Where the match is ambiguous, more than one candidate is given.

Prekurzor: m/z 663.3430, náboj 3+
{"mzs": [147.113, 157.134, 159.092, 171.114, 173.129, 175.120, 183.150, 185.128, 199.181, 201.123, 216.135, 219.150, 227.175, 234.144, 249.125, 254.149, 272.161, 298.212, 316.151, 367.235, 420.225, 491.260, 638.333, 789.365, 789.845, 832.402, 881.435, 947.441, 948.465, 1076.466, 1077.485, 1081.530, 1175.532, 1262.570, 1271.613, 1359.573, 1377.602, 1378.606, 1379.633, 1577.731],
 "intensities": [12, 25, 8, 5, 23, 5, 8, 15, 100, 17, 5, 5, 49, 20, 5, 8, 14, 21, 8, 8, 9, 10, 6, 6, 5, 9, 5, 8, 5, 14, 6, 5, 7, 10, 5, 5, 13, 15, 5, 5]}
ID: LIALSIDSVEDH[Carbamidomethyl]FAWSK
Confidence: moderate
Observed mass: 1987.007 Da
Peak labels: 199.181 -> a2 | 227.175 -> b2 | 157.134 -> int. IA-CO | 173.129 -> int. LS-CO | 298.212 -> b3 | 234.144 -> y2 | 201.123 -> int. LS | 185.128 -> int. IA | 1378.606 -> y11 13C | 1076.466 -> y8 | 272.161 -> int. ALS | 1377.602 -> y11 | 147.113 -> y1 | 1262.570 -> y10 | 491.260 -> y4 | 420.225 -> y3 | 832.402 -> y6 | 316.151 -> int. SID | 254.149 -> int. ALS-H2O | 947.441 -> y7 | 159.092 -> immonium W | 1175.532 -> y9 | 638.333 -> y5 | 789.365 -> y13++ | 1577.731 -> y13 | 1359.573 -> y11-H2O | 881.435 -> y15++ | 216.135 -> y2-H2O

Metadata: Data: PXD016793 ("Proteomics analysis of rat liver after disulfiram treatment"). Species sampled: Rattus norvegicus. Conditions of this sample: strain: Sprague-Dawley; material: liver; treatment: disulfiram; dose: 100 mg/kg body weight; medium: standard diet; time: 12 weeks. The proteins were cleaved with trypsin. Instrument used: Q Exactive. Fragmentation used: HCD.